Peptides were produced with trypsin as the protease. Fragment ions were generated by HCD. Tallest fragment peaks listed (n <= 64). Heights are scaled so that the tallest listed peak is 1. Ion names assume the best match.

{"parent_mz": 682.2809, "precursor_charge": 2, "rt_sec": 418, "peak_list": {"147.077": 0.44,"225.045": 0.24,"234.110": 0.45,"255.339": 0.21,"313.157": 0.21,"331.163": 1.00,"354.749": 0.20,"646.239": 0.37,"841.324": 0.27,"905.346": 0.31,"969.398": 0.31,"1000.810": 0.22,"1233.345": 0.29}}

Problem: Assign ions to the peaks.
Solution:
  147.077 y1
  234.110 y2
  313.157 y3-H2O
  331.163 y3
  646.239 b5
  905.346 b7
  969.398 b8-CH4SO

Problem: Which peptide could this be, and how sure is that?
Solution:
#1 HVM(ox)M(ox)DMQQPSQ: 95%

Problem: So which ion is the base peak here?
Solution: The ion y3 accounts for m/z 331.163: the last 3 residues (PSQ), charge 1+.

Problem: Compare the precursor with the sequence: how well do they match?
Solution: Expected m/z 682.2756; deviation +7.8 ppm.

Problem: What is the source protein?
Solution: Small ribosomal subunit protein uS17m (MRPS17, Q03246), residues 227 to 237.